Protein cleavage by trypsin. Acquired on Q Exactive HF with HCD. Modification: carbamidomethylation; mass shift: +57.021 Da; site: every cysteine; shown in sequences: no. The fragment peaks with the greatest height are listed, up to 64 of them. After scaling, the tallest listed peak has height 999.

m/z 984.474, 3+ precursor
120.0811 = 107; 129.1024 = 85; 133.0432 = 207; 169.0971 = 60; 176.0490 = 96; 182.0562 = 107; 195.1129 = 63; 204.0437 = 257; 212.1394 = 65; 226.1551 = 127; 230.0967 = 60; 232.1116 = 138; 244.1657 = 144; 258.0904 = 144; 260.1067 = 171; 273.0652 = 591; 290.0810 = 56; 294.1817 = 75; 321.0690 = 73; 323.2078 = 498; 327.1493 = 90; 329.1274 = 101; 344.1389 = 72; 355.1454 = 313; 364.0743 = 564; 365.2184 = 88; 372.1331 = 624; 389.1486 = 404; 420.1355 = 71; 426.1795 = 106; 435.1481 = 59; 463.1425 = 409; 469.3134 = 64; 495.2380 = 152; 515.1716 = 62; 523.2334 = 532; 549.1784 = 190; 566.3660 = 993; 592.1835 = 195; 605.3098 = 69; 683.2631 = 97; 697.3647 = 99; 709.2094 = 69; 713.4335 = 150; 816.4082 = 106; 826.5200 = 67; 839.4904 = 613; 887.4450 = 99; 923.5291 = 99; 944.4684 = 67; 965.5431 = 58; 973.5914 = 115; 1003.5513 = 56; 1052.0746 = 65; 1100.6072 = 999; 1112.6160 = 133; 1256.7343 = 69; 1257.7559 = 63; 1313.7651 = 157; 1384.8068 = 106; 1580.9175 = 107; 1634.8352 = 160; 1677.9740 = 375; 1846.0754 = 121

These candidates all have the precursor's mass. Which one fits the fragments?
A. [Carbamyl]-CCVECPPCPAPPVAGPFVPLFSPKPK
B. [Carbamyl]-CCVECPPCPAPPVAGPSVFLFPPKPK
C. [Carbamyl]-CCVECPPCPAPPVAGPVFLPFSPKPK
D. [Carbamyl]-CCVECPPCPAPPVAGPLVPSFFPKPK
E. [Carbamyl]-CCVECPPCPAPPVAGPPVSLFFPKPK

Chosen: B ([Carbamyl]-CCVECPPCPAPPVAGPSVFLFPPKPK).

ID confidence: probable, 90%
Peak assignments: 120.08 is Imm-F; 129.10 is y1-H2O; 133.04 is Imm-C(cam); 169.10 is internal-PA; 176.05 is a1; 195.11 is internal-PP; 204.04 is b1; 226.16 is y2-H2O; 230.10 is internal-CP-CO; 232.11 is internal-CV-CO; 244.17 is y2; 258.09 is internal-CP; 260.11 is internal-CV; 290.08 is internal-EC; 294.18 is internal-PPV; 323.21 is internal-PPK; 329.13 is internal-CPA; 355.15 is internal-CPP; 364.07 is b2; 365.22 is internal-APPV; 389.15 is internal-CVE; 426.18 is internal-PCPA; 435.15 is a3; 463.14 is b3; 469.31 is y4; 515.17 is internal-CPPC; 523.23 is internal-PPCPA; 549.18 is internal-CVEC; 566.37 is y5; 592.18 is b4; 713.43 is y6; 826.52 is y7; 839.49 is y16++; 923.53 is y18++; 973.59 is y8; 1003.55 is y19++; 1052.07 is y20++; 1100.61 is y21++; 1256.73 is y11; 1313.77 is y12; 1384.81 is y13; 1580.92 is y15; 1677.97 is y16; 1846.08 is y18